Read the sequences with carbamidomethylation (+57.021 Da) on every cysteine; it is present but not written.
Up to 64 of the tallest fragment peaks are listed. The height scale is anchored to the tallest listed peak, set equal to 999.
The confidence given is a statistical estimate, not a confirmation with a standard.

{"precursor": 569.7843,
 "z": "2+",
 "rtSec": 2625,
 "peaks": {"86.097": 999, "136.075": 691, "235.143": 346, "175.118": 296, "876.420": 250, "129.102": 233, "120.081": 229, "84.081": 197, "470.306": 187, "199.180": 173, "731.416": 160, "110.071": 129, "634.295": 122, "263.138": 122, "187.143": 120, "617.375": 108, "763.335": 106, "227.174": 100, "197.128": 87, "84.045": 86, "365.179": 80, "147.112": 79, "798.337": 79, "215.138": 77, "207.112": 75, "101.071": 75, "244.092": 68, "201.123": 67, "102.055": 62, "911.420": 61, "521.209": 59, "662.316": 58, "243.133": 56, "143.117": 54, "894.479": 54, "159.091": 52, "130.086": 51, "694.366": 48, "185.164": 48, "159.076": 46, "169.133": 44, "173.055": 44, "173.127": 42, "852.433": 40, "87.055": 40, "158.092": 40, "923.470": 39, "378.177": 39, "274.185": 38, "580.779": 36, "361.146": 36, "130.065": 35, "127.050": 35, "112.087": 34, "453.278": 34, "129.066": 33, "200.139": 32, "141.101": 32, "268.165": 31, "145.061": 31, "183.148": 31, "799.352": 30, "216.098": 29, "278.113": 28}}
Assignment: YVLELCADR
Assignment confidence: confident
Modified residues: only the fixed ones; Elemental formula: C49H79N13O16S; Monoisotopic mass: 1137.5488 Da; Precursor mass error: +4.6 ppm; Bond coverage: 5 of 8; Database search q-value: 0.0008; Residues whose order the peaks leave open: Y1-V2, C6-D8
Annotated peaks: immonium E-H2O at 84.045, immonium L/I at 86.097, immonium E at 102.055, immonium R-NH3 at 112.087, immonium Y at 136.075, y1-NH3+ at 158.092, y1+ at 175.118, int(LE-CO) at 215.138, a2+ at 235.143, int(LE) at 243.133, b2+ at 263.138, y4+ at 521.209, y5+ at 634.295, y6+ at 763.335, y7+ at 876.420

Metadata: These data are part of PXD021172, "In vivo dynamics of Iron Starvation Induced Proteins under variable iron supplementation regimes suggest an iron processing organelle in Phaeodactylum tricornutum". Source species: Phaeodactylum tricornutum. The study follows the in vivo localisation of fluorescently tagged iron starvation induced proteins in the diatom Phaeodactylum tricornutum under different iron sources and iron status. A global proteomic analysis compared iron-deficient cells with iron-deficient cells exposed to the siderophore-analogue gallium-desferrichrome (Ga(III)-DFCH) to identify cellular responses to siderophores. Experimental condition: material: cells. The enzyme used for digestion was trypsin. The peptides were measured on Q Exactive Plus.